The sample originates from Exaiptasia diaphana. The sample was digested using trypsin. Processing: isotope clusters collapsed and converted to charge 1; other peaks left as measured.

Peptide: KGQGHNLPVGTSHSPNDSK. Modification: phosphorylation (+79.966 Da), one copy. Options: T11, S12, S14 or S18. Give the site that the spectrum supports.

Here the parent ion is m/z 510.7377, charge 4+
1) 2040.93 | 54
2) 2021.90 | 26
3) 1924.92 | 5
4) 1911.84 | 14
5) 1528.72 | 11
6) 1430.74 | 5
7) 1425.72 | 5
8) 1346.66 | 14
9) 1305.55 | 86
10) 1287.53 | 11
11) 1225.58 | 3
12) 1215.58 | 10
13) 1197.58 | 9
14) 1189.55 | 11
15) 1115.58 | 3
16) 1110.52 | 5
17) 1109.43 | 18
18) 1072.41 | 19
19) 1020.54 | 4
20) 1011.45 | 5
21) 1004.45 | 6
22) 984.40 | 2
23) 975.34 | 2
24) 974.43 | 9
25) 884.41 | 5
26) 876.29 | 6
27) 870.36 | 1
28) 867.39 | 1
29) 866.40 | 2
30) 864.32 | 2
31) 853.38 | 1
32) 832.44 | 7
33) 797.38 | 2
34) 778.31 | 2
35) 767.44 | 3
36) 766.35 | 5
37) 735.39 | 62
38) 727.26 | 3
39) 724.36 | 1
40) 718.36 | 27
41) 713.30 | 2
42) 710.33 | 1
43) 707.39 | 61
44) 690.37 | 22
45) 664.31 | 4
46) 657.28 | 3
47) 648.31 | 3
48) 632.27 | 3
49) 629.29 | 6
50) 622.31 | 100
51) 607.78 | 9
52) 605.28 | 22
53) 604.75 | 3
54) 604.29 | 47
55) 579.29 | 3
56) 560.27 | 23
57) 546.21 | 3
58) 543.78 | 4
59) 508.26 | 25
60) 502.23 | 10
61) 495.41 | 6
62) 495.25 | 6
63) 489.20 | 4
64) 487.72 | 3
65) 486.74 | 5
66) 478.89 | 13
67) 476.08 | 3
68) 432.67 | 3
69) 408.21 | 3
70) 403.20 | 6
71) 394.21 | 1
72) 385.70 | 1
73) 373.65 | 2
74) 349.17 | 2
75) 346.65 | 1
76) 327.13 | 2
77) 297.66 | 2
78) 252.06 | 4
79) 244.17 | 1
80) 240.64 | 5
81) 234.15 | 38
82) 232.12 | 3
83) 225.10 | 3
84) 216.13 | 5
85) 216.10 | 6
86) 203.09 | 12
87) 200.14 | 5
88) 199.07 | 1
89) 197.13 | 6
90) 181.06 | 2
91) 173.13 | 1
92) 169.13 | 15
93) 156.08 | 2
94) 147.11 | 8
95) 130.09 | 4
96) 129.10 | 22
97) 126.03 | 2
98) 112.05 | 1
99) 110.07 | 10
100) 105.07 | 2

The fragment evidence, y7^2 at 432.67, y6 at 727.26 and y7 at 864.32, agrees with S14 but not with S12. The signal assigned to y7^2 at 432.67, y6 at 727.26 and y7 at 864.32 is compatible with S14 and not with T11. Compatible with y2 at 234.15, y3 at 349.17 and y5 at 560.27: S14. Not compatible: S18. The position is S14, as in KGQGHNLPVGTSHS[+79.9663]PNDSK.

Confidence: 99%
Peak assignments: 147.11 -> y1, 234.15 -> y2, 349.17 -> y3, 560.27 -> y5, 727.26 -> y6, 864.32 -> y7, 432.67 -> y7^2, 1109.43 -> y10, 604.75 -> y11^2, 1305.55 -> y12, 1911.84 -> y18, 508.26 -> b5, 622.31 -> b6, 735.39 -> b7, 832.44 -> b8, 129.10 -> y1-18, 130.09 -> y1-17, 216.13 -> y2-18, 629.29 -> y6-98, 766.35 -> y7-98, 853.38 -> y8-98, 1011.45 -> y10-98, 546.21 -> y10-18^2, 1110.52 -> y11-98, 1287.53 -> y12-18, 605.28 -> b6-17, 718.36 -> b7-17, 408.21 -> b8-17^2, 707.39 -> a7, 169.13 -> internal-PV-28, 197.13 -> internal-PV, 225.10 -> internal-SH, 327.13 -> internal-PND, 579.29 -> internal-PVGTSH, 110.07 -> Imm-H